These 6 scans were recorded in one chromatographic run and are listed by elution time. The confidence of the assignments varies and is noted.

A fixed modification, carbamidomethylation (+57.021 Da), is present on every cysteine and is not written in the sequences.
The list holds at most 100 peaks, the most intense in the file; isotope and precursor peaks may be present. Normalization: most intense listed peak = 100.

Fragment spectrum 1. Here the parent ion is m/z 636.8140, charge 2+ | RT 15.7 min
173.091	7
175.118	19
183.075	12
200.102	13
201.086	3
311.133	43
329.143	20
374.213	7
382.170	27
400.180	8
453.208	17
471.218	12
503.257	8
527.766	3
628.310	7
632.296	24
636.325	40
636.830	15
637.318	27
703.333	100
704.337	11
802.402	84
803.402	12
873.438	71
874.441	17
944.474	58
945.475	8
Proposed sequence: Q(deam)AQAAVAEQ(deam)AQR
Reliability: fairly confident, 85%
Competing matches: Q(deam)AQAAVAEQAQ(deam)R, doubtful, 10%
These differ only in where the modification sits.
Residues the ladder does not order: Q1-A2, A10-Q11
Ions assigned (best match): 175.118: y1 +R, 374.213: y3 +AQ, 503.257: y4 +Q(deam), 632.296: y5 +E, 703.333: y6 +A, 802.402: y7 +V, 873.438: y8 +A, 944.474: y9 +A, 201.086: b2 +Q(deam)A, 329.143: b3 +Q, 400.180: b4 +A, 471.218: b5 +A, 527.766: y10-H2O(2+), 183.075: b2-H2O, 311.133: b3-H2O, 382.170: b4-H2O, 453.208: b5-H2O, 173.091: a2, 200.102: int(AQ), 704.337: y6+i, 803.402: y7+i, 874.441: y8+i, 945.475: y9+i

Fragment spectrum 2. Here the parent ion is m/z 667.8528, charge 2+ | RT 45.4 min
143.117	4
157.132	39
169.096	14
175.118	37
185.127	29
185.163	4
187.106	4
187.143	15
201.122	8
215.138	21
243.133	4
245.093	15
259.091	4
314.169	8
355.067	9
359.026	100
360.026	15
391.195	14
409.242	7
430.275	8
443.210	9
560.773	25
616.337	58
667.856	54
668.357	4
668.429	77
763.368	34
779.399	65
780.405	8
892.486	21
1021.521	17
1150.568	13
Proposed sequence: ALEELYGQ(deam)GVVR
Reliability: fairly confident, 95%
Competing matches: n/a
Residues the ladder does not order: A1-L2, G7-Q8, G9-V11
Ions assigned: 175.118: y1 +R, 430.275: y4 +GVV, 616.337: y6 +GQ(deam), 779.399: y7 +Y, 892.486: y8 +L, 1021.521: y9 +E, 1150.568: y10 +E, 185.127: b2 +AL, 314.169: b3 +E, 443.210: b4 +E, 157.132: a2, 215.138: int(LE-CO), 243.133: int(LE), 259.091: int(EE), 780.405: y7+i

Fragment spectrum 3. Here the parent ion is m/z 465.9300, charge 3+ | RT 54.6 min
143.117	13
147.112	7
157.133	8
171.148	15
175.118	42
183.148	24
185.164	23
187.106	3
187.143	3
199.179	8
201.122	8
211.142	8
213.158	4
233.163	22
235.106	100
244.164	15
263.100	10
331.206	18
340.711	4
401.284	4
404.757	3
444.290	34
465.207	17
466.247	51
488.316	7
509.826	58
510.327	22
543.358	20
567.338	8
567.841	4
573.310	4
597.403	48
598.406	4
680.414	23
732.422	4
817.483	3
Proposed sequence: DFDPLKHVIVGR
Reliability: confident, 99%
Competing matches: n/a
Residues the ladder does not order: D1-F2, P4-L5, V10-G11
Ions assigned: 175.118: y1 +R, 331.206: y3 +VG, 444.290: y4 +I, 543.358: y5 +V, 680.414: y6 +H, 340.711: y6(2+), 404.757: y7(2+) +K, 509.826: y9(2+) +PL, 567.338: y10(2+) +D, 263.100: b2 +DF, 235.106: a2, 183.148: int(PL-CO), 185.164: int(VI-CO), 211.142: int(PL), 213.158: int(VI), 510.327: y9(2+)+i, 567.841: y10(2+)+i

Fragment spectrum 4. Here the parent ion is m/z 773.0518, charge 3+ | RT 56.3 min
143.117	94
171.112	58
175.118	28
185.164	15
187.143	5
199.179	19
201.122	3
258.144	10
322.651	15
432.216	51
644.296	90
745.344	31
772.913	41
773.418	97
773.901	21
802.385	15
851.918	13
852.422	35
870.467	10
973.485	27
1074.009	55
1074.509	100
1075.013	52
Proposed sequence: AVSN(deam)EIVRFPTDQ(deam)LTPDQER
Reliability: leaning, 70%
Competing matches: n/a
Ions assigned: 175.118: y1 +R, 432.216: y3 +QE, 644.296: y5 +PD, 322.651: y5(2+), 745.344: y6 +T, 802.385: y13(2+), 851.918: y14(2+) +V, 1074.009: y18(2+), 171.112: b2 +AV, 258.144: b3 +S, 870.467: b8, 143.117: a2, 1074.509: y18(2+)+i, 1075.013: y18(2+)+2i

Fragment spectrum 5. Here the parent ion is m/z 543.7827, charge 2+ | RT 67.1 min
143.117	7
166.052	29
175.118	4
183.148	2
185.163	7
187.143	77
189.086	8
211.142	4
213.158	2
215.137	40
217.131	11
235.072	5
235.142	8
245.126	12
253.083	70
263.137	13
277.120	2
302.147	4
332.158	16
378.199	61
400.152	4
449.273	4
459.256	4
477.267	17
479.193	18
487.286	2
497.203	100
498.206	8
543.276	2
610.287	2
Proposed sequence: TLYVIPFSM(ox)
Reliability: confident, 99%
Competing matches: n/a
Residues the ladder does not order: T1-L2
Ions assigned: 166.052: y1 +M(ox), 253.083: y2 +S, 400.152: y3 +F, 497.203: y4 +P, 610.287: y5 +I, 215.137: b2 +TL, 378.199: b3 +Y, 477.267: b4 +V, 189.086: y2-CH4SO, 235.072: y2-H2O, 479.193: y4-H2O, 459.256: b4-H2O, 187.143: a2, 449.273: a4, 183.148: int(IP-CO), 185.163: int(VI-CO), 211.142: int(IP), 213.158: int(VI), 217.131: int(PF-CO), 235.142: int(YV-CO), 245.126: int(PF), 263.137: int(YV), 332.158: int(PFS), 498.206: y4+i

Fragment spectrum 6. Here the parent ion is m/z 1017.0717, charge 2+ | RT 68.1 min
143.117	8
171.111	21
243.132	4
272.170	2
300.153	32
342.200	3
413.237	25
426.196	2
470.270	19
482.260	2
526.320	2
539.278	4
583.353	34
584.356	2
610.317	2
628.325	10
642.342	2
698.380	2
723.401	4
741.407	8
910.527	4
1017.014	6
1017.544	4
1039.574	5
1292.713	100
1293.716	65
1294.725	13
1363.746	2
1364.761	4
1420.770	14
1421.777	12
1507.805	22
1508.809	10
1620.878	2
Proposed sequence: no confident match

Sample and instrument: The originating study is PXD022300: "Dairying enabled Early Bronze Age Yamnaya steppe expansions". Ancient dental calculus from individuals of the western Eurasian steppe, from the Eneolithic to the Late Bronze Age, was analysed by shotgun palaeoproteomics. The aim was to detect dietary milk proteins and their animal source, and to test whether dairying began at the start of the Early Bronze Age. Each run is one individual's calculus extract. The enzyme used for digestion was trypsin. What were the spectra measured on? Q Exactive HF.